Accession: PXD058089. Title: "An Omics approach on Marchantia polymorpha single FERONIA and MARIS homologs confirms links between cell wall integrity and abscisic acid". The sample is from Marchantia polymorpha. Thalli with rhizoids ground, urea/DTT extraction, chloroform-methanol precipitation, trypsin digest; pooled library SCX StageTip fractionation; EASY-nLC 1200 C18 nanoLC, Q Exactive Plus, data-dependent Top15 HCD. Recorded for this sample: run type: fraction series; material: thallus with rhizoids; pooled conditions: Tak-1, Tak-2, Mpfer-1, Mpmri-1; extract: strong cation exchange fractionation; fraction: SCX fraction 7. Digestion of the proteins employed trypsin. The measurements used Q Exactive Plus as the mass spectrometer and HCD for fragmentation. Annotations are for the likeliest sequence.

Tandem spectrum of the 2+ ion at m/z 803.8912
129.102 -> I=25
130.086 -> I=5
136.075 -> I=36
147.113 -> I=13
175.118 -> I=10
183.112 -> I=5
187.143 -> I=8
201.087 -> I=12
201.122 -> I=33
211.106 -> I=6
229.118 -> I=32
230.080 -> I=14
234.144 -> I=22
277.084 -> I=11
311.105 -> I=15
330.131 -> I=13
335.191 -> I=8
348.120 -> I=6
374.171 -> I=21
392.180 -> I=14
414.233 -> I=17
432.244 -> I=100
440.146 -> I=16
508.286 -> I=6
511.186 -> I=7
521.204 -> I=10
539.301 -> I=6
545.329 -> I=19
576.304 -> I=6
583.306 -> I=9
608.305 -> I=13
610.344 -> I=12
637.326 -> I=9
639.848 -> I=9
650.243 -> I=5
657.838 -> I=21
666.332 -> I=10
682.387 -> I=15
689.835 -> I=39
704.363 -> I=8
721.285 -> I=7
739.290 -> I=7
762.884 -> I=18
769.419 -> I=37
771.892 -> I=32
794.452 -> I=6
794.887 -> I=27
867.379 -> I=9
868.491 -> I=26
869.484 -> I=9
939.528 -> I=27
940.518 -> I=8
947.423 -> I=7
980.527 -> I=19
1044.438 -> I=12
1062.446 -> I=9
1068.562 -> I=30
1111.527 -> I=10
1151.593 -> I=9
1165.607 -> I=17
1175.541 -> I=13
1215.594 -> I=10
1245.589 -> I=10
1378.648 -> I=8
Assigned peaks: y1-H2O = 129.102, y1-NH3 = 130.086, Y immonium = 136.075, y1 = 147.113, a2 = 201.122, b2-H2O = 211.106, b2 = 229.118, y2 = 234.144, int. M[Oxidation]E = 277.084, int. YM[Oxidation] = 311.105, y3 = 335.191, int. M[Oxidation]EA = 348.120, b3-H2O = 374.171, b3 = 392.180, y4-H2O = 414.233, y4 = 432.244, int. YM[Oxidation]E = 440.146, int. YM[Oxidation]EA = 511.186, b4-H2O = 521.204, y5 = 545.329, y11-CH4SO++ = 576.304, y11++ = 608.305, b5-H2O = 650.243, y12-CH4SO++ = 657.838, y6 = 682.387, y12++ = 689.835, b6-H2O = 721.285, b6 = 739.290, y7 = 769.419, parent-CH4SO++ = 771.892, parent-H2O++ = 794.887, y8 = 868.491, y9 = 939.528, b9-H2O = 1044.438, b9 = 1062.446, y10 = 1068.562, b10 = 1175.541, y11 = 1215.594, y12 = 1378.648
Proposed peptide: EVYM[Oxidation]EAVSHLPTSK
Match confidence: 0.99
Error: -1.9 ppm; Intensity explained: 75%; Backbone bonds with an ion: 12 of 13; Observed mass: 1605.768 Da; Order taken from the database: E1-V2
Probable co-eluting peptide: AEELGQGEAIAHNLR, charge 2, m/z 804.41; its peaks: y1 = 175.118, b2 = 201.087, b3 = 330.131, y4 = 539.301, y5 = 610.344, y9 = 980.527, y11 = 1165.607